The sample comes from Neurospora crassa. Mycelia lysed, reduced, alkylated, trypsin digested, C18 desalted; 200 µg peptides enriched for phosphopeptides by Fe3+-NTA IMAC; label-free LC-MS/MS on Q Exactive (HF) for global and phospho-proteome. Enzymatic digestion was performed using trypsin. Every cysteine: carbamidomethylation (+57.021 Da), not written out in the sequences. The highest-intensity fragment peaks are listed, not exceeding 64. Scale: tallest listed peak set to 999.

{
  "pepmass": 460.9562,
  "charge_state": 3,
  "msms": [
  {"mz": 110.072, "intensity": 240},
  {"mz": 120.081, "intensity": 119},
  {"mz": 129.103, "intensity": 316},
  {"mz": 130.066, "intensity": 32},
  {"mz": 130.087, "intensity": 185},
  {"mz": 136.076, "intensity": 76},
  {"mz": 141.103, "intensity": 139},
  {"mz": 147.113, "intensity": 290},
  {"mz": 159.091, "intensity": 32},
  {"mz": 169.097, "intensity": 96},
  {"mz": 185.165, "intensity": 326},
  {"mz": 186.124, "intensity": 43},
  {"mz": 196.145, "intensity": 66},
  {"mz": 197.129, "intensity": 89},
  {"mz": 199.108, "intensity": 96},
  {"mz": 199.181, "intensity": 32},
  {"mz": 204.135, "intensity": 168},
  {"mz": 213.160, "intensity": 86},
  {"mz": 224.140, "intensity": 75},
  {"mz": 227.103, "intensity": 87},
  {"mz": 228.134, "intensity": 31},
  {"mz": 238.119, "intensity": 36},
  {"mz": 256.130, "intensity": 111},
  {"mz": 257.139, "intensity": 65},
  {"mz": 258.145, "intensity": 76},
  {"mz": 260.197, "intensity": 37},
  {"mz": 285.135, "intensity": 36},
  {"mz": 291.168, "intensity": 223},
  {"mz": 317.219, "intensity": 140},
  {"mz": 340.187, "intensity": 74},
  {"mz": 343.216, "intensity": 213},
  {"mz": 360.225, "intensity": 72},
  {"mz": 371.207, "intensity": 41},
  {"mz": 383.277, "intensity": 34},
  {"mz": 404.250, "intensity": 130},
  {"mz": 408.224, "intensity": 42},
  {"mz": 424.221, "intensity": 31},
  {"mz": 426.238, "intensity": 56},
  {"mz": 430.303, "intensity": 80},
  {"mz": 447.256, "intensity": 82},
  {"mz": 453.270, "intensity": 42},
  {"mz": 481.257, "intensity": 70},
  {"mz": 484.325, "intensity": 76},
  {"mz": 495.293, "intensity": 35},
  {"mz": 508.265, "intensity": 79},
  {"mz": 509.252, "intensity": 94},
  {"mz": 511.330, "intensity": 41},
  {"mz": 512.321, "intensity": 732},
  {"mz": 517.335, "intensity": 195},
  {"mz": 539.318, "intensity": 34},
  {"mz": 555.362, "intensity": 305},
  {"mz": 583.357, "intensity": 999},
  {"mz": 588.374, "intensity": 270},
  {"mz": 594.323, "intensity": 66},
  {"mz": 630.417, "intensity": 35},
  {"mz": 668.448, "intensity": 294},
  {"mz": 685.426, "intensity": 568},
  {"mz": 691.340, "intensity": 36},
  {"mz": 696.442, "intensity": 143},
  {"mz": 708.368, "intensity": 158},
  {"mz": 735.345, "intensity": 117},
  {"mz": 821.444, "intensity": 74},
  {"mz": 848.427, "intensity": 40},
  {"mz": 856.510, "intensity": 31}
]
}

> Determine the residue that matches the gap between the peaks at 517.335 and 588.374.
A gap of 71.039 fits alanine (A), residue mass 71.037.

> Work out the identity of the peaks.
{"129.103": "y1-H2O", "130.087": "y1-NH3", "141.103": "int(PA-CO)", "147.113": "y1", "169.097": "int(PA)", "238.119": "int(PAS-H2O)", "256.130": "int(PAS)", "258.145": "int(SLG)", "260.197": "y2", "317.219": "y3", "343.216": "y7²⁺", "383.277": "b3", "426.238": "int(PASLG)", "430.303": "y4", "484.325": "a4", "495.293": "b4-NH3", "512.321": "b4", "517.335": "y5", "539.318": "int(PASLGL)", "555.362": "a5", "583.357": "b5", "588.374": "y6", "668.448": "a6", "685.426": "y7", "696.442": "b6"}

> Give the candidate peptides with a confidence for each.
RILEALPASLGLK
How sure: very high
Could also be: -

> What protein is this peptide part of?
homoisocitrate dehydrogenase (lys-7, Q7SH15), residues 71 to 83.

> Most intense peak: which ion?
That's b5 at m/z 583.357, in other words the first 5 residues (RILEA), charge 1+.

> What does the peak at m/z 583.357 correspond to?
m/z 583.357, ion b5, the first 5 residues (RILEA), charge 1+.